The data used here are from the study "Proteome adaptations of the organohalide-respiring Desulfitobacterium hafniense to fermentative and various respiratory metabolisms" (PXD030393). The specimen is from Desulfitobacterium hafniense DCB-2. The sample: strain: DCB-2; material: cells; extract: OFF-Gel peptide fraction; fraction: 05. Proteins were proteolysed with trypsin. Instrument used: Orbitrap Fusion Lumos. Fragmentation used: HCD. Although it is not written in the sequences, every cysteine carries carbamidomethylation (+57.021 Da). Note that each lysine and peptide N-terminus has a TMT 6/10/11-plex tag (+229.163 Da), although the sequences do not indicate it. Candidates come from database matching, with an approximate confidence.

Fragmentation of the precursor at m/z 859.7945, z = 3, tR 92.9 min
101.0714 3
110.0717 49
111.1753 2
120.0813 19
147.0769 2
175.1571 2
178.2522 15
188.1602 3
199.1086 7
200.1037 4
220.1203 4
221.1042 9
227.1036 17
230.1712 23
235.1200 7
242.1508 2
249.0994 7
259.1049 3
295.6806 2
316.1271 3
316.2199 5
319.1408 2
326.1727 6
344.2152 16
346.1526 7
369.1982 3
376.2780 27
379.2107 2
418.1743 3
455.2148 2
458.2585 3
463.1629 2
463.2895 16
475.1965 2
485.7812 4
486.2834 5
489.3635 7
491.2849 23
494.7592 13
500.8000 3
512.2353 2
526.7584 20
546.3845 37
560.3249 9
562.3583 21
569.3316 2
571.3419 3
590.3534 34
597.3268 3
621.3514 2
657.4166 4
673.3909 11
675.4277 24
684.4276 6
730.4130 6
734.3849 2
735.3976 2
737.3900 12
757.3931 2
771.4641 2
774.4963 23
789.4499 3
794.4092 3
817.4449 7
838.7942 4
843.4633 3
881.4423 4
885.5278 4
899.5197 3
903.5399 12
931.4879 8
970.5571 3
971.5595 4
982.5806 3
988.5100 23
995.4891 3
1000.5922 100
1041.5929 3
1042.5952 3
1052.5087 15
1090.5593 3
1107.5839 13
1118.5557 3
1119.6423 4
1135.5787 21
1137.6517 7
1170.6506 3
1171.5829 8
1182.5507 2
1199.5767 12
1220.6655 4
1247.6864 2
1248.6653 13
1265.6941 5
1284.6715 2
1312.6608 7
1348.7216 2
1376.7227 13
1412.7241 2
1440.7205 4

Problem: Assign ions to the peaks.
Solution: y7+ at 1000.5922; imm. H at 110.0717; y3+ at 546.3845; b3+ at 590.3534; y1+ at 376.2780; y4+ at 675.4277; tag ion at 230.1712; y5+ at 774.4963; b2+ at 491.2849; b8-CH4SO+ at 988.5100; a3+ at 562.3583; b9-CH4SO+ at 1135.5787; imm. F at 120.0813; PE internal at 227.1036; b1+ at 344.2152; a2+ at 463.2895; b8+ at 1052.5087; b11-CH4SO+ at 1376.7227; b10-CH4SO+ at 1248.6653; b9+ at 1199.5767; y6+ at 903.5399; b4+ at 737.3900; b4-CH4SO+ at 673.3909; y8-H2O++ at 560.3249; b7-CH4SO+ at 931.4879; a9+ at 1171.5829; y2+ at 489.3635; HP internal at 235.1200; PE-CO internal at 199.1086; b6-CH4SO+ at 817.4449; b10+ at 1312.6608; y8+ at 1137.6517; PEV internal at 326.1727; b5-CH4SO+ at 730.4130; a1+ at 316.2199; b11+ at 1440.7205; y8-H2O+ at 1119.6423; y4-H2O+ at 657.4166; y6-H2O+ at 885.5278; b6+ at 881.4423; b7+ at 995.4891; b5+ at 794.4092; y7++ at 500.8000; GSNG internal at 316.1271; y7-H2O+ at 982.5806; imm. Q at 101.0714; GSN internal at 259.1049; NGF internal at 319.1408; PEVE internal at 455.2148; LQH internal at 379.2107; b9-NH3+ at 1182.5507; PEVEG internal at 512.2353; y8++ at 569.3316; LQ internal at 242.1508; a11+ at 1412.7241; a10+ at 1284.6715

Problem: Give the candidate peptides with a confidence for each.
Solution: NFVM[+15.9949]GSNGFLQHPEVEGLK
Est. probability: 99%
Competing matches: -

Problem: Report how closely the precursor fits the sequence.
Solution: The expected m/z is 859.7894, making the error +6.0 ppm.

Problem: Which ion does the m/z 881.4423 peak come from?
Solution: m/z 881.4423 = b6+; the first 6 residues (NFVMGS), charge 1+.

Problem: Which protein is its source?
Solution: Uroporphyrinogen decarboxylase (URO-D) domain-containing protein (Dhaf_3885, B8FSB3), residues 87 to 105.

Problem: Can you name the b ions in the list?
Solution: b1, b2, b3, b4, b5, b6, b7, b8, b9, b10 and b11.